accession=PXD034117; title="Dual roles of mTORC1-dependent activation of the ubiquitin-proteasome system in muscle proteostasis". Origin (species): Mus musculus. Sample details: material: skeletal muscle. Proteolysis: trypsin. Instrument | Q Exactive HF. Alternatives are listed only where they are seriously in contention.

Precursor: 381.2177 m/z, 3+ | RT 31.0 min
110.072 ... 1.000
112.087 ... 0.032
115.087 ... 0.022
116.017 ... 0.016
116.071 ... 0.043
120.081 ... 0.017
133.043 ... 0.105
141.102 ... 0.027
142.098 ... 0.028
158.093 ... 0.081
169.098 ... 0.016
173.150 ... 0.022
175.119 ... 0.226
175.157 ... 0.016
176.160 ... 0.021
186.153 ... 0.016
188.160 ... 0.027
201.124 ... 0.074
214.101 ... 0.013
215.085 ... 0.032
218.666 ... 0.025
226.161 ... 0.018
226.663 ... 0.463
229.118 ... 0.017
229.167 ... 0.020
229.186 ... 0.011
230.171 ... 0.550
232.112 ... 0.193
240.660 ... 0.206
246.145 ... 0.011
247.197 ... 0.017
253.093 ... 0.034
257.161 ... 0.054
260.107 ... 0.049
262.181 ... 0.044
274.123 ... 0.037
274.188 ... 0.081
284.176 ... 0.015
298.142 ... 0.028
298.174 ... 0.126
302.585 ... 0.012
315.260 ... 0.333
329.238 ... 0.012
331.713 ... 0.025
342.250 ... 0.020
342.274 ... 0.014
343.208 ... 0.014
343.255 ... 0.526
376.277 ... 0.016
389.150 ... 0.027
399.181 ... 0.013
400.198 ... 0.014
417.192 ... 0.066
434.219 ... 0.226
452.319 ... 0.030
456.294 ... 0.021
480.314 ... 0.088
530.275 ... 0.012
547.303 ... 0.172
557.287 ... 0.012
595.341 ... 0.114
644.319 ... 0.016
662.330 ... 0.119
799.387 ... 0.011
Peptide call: (+229.16)-IHDLC(+57.02)VR (0.99)
Modified residues: a TMT 6/10/11-plex tag on the N-terminus and carbamidomethylation on C5
Formula: C46[13C]4H85N14[15N]O13S
Matched intensity: 80%
Cleavages seen: 6 of 6
Precursor neutral mass: 1140.631 Da
Residues the ladder does not order: none
Fragment assignments:
  175.119 y1
  274.188 y2
  434.219 y3
  547.303 y4
  662.330 y5
  799.387 y6
  400.198 y6++
  343.255 b1
  480.314 b2
  240.660 b2++
  595.341 b3
  298.174 b3++
  158.093 y1-NH3
  257.161 y2-NH3
  417.192 y3-NH3
  530.275 y4-NH3
  644.319 y5-H2O
  315.260 a1
  452.319 a2
  201.124 int(DL-CO)
  229.118 int(DL)
  232.112 int(C(+57.02)V-CO)
  253.093 int(HD)
  260.107 int(C(+57.02)V)
  274.123 int(LC(+57.02))
  389.150 int(DLC(+57.02))
  110.072 imm(H)
  112.087 imm(R-NH3)
  133.043 imm(C(cam))
  230.171 whole tag